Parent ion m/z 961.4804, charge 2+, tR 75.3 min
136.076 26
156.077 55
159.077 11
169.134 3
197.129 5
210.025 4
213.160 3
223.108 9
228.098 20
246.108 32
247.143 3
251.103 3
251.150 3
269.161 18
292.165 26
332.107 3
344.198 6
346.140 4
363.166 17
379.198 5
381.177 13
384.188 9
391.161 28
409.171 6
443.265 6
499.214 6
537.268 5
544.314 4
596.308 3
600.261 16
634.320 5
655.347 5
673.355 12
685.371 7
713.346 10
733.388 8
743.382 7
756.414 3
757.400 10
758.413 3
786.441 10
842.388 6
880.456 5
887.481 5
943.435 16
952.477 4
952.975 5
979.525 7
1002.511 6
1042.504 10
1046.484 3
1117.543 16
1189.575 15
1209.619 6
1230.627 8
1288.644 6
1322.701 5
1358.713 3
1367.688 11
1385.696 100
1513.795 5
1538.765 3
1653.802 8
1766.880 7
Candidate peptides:
1) SASYKPVFVTEITDDLH (0.99)
Modified residues: none; Elemental formula: C87H132N20O29; Precursor error: -0.3 ppm; Matched intensity: 85%; From protein: Staphylococcal nuclease domain-containing protein 1 (SND1, Q7KZF4); Measured neutral mass: 1920.946 Da; Residues whose order the peaks leave open: S1-A2
Peak assignments:
1385.696,y12
156.077,y1
246.108,b3
391.161,b4-H2O
292.165,YK internal
136.076,imm Y
228.098,b3-H2O
269.161,y2
943.435,y8
600.261,y5
1189.575,y10
381.177,a4
673.355,PVFVTE internal
159.077,b2
1367.688,y12-H2O
1042.504,y9
713.346,y6
757.400,y13^2
384.188,y3
223.108,SY-CO internal
1653.802,b15
733.388,b7
979.525,b9
1766.880,b16
409.171,b4
443.265,PVFV internal
344.198,PVF internal
499.214,y4
842.388,y7
1209.619,b11
1288.644,y11
634.320,b6
379.198,SYK internal
880.456,b8
1513.795,y13
952.975,precursor-NH3^2
537.268,b5
1322.701,b12
197.129,PV internal
952.477,precursor-H2O^2
544.314,PVFVT internal
251.150,y2-H2O
169.134,PV-CO internal
596.308,b11-H2O^2
332.107,TDD internal
1538.765,b14
247.143,VF internal
251.103,SY internal

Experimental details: Sample from Homo sapiens. Sample conditions: material: lung tissue; clinical group: lung adenocarcinoma tumor; method: nanoLC-MS/MS, Q Exactive Plus, data-dependent, label-free. The fragments were produced by HCD.